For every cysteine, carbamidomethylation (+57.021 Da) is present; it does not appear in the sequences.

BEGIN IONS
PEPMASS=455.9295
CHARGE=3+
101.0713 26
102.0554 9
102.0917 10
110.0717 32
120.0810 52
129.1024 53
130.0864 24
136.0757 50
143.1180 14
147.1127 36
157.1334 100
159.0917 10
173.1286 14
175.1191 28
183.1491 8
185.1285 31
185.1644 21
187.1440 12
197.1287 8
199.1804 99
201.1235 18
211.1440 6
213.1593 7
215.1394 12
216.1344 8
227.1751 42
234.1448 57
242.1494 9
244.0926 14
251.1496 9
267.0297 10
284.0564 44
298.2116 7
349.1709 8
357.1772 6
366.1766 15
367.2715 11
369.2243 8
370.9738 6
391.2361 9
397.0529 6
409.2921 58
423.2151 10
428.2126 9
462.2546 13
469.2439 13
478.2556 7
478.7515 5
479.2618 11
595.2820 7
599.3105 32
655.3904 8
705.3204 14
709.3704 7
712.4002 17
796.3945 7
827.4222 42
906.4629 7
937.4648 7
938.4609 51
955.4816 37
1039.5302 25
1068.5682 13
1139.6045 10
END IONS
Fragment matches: immonium Q 101.0713, immonium H 110.0717, y1-18 129.1024, y1-17 130.0864, y1 147.1127, int LA-28 157.1334, int LA 185.1285, a2 199.1804, y2-18 216.1344, b2 227.1751, y2 234.1448, int IQ 242.1494, int QD 244.0926, int IH 251.1496, b3 298.2116, y3 349.1709, int IQD 357.1772, int DIH 366.1766, int AIQD 428.2126, y4 462.2546, y8-18^2 469.2439, int DIHL 479.2618, y5 599.3105, y6 712.4002, y7 827.4222, y8-18 937.4648, y8-17 938.4609, y8 955.4816, y9 1068.5682, y10 1139.6045
Matches: {"ILAIQDIHLDSK": 0.99}
Modifications: none | Theoretical neutral mass: 1364.7664 Da | Source protein: Zinc finger MYM-type protein 4 isoform X1 (si:ch211-266o15.1, A0AC58HQT1) | Protein's organism: Danio rerio | Precursor neutral mass: 1364.767 Da | Order not fixed by the main ion series: none

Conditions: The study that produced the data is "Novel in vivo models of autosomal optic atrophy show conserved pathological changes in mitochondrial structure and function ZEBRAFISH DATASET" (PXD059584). Species sampled: Danio rerio. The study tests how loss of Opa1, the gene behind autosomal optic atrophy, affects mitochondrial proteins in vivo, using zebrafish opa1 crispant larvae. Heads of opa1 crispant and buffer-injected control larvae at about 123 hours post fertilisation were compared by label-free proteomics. Sample conditions: material: larval heads. Proteins were cut into peptides with trypsin. The mass spectrometer was Q Exactive. Charge deconvolution was applied to those fragments whose charge was readable.